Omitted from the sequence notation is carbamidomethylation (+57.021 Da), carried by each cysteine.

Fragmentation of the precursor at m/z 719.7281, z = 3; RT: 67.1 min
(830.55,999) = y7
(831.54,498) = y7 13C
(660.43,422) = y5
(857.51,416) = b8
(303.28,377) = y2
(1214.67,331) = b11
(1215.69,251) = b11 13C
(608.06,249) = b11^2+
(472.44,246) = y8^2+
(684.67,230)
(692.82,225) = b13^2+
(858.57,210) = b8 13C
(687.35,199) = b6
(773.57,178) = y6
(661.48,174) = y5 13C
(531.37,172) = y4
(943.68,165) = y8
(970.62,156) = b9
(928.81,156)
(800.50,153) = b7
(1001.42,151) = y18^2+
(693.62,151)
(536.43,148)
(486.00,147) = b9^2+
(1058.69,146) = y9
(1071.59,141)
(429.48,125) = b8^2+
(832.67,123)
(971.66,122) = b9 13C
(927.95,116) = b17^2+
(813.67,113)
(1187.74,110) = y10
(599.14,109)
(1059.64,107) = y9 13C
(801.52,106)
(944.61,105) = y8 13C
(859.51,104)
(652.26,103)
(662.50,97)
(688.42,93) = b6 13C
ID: RPFTANLGLEDIGIELDKR [0.99]
PTMs: none; Elemental formula: C95H157N27O30; Theoretical neutral mass: 2156.1590 Da; Precursor error: +1.6 ppm; Share of listed intensity explained: 81%; Backbone bonds with an ion: 12 of 18; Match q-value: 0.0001; Measured neutral mass: 2156.162 Da; Stretches of unproven order: P2-N6, L16-D17, K18-R19

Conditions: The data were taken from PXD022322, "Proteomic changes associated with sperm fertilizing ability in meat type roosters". Species of origin: Gallus gallus. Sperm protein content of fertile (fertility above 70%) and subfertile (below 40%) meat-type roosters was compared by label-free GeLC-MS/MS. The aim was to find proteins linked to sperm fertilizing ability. Sample conditions: material: spermatozoa. Enzyme: trypsin. The mass spectrometer used for acquisition was LTQ Orbitrap Velos. Fragments were measured at unit resolution, so match them within 0.5 m/z.